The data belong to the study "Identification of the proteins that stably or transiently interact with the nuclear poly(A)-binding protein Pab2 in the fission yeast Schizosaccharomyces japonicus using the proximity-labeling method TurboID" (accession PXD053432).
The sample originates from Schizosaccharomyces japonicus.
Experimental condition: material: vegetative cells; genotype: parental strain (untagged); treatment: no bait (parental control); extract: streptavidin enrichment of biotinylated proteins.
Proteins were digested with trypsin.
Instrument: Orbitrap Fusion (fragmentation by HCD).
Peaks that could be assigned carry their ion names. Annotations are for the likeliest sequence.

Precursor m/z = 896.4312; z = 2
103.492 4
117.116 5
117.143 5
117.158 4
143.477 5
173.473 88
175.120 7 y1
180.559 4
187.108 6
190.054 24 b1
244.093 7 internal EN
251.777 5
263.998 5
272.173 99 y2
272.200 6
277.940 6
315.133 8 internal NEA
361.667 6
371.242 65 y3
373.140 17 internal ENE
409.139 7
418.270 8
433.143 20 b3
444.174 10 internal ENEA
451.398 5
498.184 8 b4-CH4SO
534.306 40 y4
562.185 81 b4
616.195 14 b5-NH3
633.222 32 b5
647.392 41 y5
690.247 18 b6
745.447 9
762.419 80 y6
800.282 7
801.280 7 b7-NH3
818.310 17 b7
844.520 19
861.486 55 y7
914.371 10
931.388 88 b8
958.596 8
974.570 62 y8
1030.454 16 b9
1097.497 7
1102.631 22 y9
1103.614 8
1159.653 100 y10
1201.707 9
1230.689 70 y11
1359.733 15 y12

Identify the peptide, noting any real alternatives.
[Acetyl]-M[Oxidation]ENEAGQLVDLYVPR - confident

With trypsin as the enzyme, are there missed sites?
No, none.

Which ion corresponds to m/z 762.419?
m/z 762.419 is identified as y6, representing the last 6 residues (DLYVPR), charge 1+.

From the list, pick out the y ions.
y1, y2, y3, y4, y5, y6, y7, y8, y9, y10, y11 and y12.